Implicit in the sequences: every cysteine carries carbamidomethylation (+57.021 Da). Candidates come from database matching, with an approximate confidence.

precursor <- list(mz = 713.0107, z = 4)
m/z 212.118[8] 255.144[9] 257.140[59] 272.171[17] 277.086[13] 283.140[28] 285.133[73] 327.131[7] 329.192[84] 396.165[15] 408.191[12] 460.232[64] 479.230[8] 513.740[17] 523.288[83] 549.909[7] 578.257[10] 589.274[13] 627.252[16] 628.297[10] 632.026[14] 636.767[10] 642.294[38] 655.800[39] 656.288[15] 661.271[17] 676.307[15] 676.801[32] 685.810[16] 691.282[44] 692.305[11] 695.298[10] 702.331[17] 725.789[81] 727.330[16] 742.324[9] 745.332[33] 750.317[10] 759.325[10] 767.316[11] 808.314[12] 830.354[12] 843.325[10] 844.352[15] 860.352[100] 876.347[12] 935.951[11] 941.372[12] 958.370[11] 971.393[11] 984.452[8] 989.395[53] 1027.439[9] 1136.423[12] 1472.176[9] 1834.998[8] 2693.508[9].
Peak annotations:
- y2 +PR, 272.171
- y3 +G, 329.192
- y4 +M, 460.232
- y5 +E, 589.274
- y6 +S, 676.307
- b2 +HF, 285.133
- b7++, 408.191
- b11++, 627.252
- b13++ +GA, 691.282
- b15++ +SM[+15.9949], 808.314
- y2-NH3, 255.144
- y7-H3PO4, 745.332
- y8-H3PO4, 860.352
- y9-H3PO4, 989.395
- y10-H3PO4, 1136.423
- b3-H2O, 396.165
- b10-H3PO4++, 513.740
- b11-H3PO4++, 578.257
- b13-H3PO4++, 642.294
- b14-H3PO4++, 685.810
- b14-H2O++, 725.789
- b15-H3PO4++, 759.325
- a2, 257.140
- int. M[+15.9949]E, 277.086
Candidates, best first:
* HFESTGRAS[+79.9663]AEGASM[+15.9949]M[+15.9949]EDS[+79.9663]SEMGPR	80%
* HFES[+79.9663]TGRASAEGASM[+15.9949]M[+15.9949]EDS[+79.9663]SEMGPR	10%
Same sequence; the site is what is uncertain.

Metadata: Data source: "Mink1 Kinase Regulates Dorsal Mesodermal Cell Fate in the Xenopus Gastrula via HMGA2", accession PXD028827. Organism of origin: Xenopus tropicalis. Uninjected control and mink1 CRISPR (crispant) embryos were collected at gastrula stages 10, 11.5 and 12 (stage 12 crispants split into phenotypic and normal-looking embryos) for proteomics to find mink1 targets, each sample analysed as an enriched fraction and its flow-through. These spectra were measured on LTQ Orbitrap Elite.